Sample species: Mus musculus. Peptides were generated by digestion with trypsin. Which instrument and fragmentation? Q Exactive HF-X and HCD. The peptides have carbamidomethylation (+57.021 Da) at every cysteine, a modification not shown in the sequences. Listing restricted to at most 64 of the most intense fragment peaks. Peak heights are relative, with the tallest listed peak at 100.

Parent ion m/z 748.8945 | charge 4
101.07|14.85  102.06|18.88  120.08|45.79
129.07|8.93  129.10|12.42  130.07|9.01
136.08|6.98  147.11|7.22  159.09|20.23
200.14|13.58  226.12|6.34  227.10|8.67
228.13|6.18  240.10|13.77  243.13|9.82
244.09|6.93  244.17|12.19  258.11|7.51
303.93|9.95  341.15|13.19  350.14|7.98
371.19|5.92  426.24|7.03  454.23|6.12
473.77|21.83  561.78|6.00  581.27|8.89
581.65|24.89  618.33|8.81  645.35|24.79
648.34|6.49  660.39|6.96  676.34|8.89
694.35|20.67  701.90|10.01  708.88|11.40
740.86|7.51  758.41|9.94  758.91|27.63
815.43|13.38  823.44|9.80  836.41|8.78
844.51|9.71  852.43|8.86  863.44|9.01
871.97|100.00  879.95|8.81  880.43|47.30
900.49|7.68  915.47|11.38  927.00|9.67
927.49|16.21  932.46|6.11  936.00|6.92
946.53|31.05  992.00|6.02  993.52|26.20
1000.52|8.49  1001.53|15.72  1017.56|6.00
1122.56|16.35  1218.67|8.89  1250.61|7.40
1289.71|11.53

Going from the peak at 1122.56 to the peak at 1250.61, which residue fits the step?
A gap of 128.05 fits glutamine (Q), residue mass 128.06.

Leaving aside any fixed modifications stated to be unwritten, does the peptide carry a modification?
No, none to report.

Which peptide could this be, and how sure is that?
NIDHTLWLEQPENIATCIALRPYPK
ID confidence: probable

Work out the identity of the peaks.
147.11,y1
244.17,y2
660.39,y5
844.51,y7
1218.67,y10
1289.71,y11
645.35,y11 2+
701.90,y12 2+
758.91,y13 2+
823.44,y14 2+
871.97,y15 2+
581.65,y15 3+
936.00,y16 2+
1000.52,y17 2+
228.13,b2
581.27,b5
694.35,b6
880.43,b7
993.52,b8
1122.56,b9
561.78,b9 2+
1250.61,b10
852.43,b14 2+
129.10,y1-H2O
927.00,y16-H2O 2+
927.49,y16-NH3 2+
992.00,y17-NH3 2+
676.34,b6-H2O
200.14,a2
226.12,internal QP
227.10,internal PE
240.10,internal EQ-H2O
243.13,internal LE
244.09,internal EN
258.11,internal EQ
341.15,internal PEN
371.19,internal LEQ
454.23,internal PENI
101.07,Imm-Q
102.06,Imm-E
136.08,Imm-Y
159.09,Imm-W

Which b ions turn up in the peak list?
b2, b5, b6, b7, b8, b9, b10 and b14.